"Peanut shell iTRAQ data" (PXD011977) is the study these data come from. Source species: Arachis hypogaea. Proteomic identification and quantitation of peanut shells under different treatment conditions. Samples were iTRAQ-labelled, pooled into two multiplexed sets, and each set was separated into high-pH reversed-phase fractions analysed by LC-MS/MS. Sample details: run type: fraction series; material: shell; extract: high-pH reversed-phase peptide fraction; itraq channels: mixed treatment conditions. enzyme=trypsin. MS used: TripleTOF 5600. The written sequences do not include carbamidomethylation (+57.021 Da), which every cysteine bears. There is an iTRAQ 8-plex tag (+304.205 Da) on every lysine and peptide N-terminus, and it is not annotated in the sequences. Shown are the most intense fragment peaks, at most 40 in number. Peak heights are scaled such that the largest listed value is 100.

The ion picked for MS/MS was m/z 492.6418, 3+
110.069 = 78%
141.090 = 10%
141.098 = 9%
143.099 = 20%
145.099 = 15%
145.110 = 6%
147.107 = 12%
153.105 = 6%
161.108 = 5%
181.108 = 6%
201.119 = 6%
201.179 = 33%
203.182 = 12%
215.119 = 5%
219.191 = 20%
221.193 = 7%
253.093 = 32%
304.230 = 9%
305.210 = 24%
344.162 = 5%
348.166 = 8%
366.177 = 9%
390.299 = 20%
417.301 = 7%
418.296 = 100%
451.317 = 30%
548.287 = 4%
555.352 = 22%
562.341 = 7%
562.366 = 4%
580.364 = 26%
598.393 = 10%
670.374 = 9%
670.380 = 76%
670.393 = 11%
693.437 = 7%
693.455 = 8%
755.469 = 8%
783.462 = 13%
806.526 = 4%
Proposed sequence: IHDLIEK
Chance of being right: 99%
Alternative assignments: none
Elemental formula: C53[13C]14H114N16[15N]2O18
Monoisotopic mass: 1474.8969 Da
Precursor error: +4.5 ppm
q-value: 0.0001
Neutral mass: 1474.904 Da
Residues the ladder does not order: none
Peak assignments: 451.317 = y1, 580.364 = y2, 693.437 = y3, 806.526 = y4, 418.296 = b1, 555.352 = b2, 670.380 = b3, 783.462 = b4, 562.341 = y2-H2O, 390.299 = a1, 755.469 = a4, 253.093 = int(HD), 366.177 = int(HDL), 110.069 = imm(H), 305.210 = tag ion